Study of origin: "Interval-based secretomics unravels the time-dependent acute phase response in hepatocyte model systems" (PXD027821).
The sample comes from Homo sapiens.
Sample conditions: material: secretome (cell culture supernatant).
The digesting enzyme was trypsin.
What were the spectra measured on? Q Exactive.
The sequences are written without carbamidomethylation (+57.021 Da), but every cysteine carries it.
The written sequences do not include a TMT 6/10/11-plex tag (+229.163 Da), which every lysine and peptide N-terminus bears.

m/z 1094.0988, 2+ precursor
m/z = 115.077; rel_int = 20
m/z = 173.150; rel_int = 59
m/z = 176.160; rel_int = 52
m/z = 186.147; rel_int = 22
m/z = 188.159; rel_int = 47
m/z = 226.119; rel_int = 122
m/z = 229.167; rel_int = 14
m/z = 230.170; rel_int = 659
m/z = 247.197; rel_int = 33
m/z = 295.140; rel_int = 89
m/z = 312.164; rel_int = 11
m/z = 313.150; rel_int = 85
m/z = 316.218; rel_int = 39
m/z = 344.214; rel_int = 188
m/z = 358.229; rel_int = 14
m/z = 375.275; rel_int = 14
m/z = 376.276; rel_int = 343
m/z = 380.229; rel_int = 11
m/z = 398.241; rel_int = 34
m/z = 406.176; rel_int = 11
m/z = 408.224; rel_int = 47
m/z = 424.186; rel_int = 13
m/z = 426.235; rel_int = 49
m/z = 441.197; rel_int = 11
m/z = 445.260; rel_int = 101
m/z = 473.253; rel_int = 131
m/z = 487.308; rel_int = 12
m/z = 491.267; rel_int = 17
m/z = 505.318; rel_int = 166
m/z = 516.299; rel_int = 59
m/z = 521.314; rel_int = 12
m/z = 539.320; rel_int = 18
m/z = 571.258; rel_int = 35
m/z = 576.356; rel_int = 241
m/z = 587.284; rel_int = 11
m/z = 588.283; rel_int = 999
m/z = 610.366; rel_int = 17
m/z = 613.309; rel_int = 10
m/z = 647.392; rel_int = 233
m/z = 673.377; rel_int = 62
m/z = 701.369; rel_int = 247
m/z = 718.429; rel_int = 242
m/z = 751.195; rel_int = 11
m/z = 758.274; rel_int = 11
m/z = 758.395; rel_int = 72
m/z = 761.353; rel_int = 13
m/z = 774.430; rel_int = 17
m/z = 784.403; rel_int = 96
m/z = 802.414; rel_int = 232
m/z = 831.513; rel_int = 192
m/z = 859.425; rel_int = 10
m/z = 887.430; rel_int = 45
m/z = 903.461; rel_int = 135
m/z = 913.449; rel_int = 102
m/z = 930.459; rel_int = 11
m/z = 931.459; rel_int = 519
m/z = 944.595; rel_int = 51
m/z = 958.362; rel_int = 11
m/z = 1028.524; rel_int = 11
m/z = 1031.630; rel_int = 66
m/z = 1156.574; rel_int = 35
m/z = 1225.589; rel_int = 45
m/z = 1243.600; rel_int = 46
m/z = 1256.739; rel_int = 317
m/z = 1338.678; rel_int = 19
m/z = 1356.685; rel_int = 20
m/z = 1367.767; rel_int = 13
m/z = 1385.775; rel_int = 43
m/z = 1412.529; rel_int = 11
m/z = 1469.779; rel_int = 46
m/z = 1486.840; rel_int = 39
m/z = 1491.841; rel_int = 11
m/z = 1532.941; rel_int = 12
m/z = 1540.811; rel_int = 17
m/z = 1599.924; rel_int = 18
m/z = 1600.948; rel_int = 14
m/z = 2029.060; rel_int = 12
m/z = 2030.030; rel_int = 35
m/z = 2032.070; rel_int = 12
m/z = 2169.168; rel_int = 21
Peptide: NEDITEPQSILAAAEK
Estimated confidence: secure
Elemental formula: C89[13C]8H161N21[15N]2O33
Theoretical neutral mass: 2186.1836 Da
Backbone bonds with an ion: 14 of 15
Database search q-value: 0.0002
Taxon: Homo sapiens
Order not shown by the fragments: P7-Q8
Ions assigned:
mz,ion
226.119,int(PQ)
230.170,whole tag
295.140,int(PQS-H2O)
313.150,int(PQS)
316.218,a1
344.214,b1
376.276,y1
426.235,int(PQSI)
445.260,a2
473.253,b2
487.308,y2-H2O
505.318,y2
539.320,int(PQSIL)
571.258,b3-NH3
576.356,y3
588.283,b3
647.392,y4
673.377,a4
701.369,b4
718.429,y5
784.403,b5-H2O
802.414,b5
831.513,y6
903.461,a6
913.449,b6-H2O
931.459,b6
944.595,y7
1031.630,y8
1156.574,b8
1225.589,b9-H2O
1243.600,b9
1256.739,y10
1338.678,b10-H2O
1356.685,b10
1367.767,y11-H2O
1385.775,y11
1469.779,b11
1486.840,y12
1540.811,b12
1599.924,y13